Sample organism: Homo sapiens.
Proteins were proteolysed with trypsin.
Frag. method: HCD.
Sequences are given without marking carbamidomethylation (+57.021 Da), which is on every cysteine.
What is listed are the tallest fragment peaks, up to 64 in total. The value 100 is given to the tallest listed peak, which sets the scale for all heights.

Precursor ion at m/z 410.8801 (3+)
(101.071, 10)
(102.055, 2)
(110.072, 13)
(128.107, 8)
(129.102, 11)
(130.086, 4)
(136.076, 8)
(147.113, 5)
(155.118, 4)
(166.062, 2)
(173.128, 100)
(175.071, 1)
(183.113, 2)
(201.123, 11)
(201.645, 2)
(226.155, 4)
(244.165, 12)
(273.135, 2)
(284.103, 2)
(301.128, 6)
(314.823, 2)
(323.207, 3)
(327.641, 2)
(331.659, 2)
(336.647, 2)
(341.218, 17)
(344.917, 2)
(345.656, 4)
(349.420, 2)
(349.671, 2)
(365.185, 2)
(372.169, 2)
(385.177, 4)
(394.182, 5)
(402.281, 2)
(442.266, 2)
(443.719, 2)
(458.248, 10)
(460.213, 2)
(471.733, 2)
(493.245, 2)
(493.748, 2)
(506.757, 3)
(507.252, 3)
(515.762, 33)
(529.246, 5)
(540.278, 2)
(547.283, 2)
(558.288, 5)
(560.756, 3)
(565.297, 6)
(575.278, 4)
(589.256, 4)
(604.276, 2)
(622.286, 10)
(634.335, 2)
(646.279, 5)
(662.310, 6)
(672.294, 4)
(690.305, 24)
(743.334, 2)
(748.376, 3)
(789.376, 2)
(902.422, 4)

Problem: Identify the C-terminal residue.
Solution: Lysine, symbol K.

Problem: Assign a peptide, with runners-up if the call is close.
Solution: TVN[+0.9840]STRETPPK (confidence 99%)

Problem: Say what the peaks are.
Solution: [(147.113, "y1"), (244.165, "y2"), (341.218, "y3"), (442.266, "y4"), (458.248, "y8(2+)"), (515.762, "y9(2+)"), (565.297, "y10(2+)"), (201.123, "b2"), (789.376, "b7"), (129.102, "y1-H2O"), (130.086, "y1-NH3"), (226.155, "y2-H2O"), (323.207, "y3-H2O"), (506.757, "y9-H2O(2+)"), (507.252, "y9-NH3(2+)"), (183.113, "b2-H2O"), (173.128, "a2"), (460.213, "internal N[+0.9840]STR"), (102.055, "immonium E")]

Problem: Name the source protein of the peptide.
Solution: Heterochromatin protein 1-binding protein 3 (HP1BP3, Q5SSJ5), residues 44 to 54.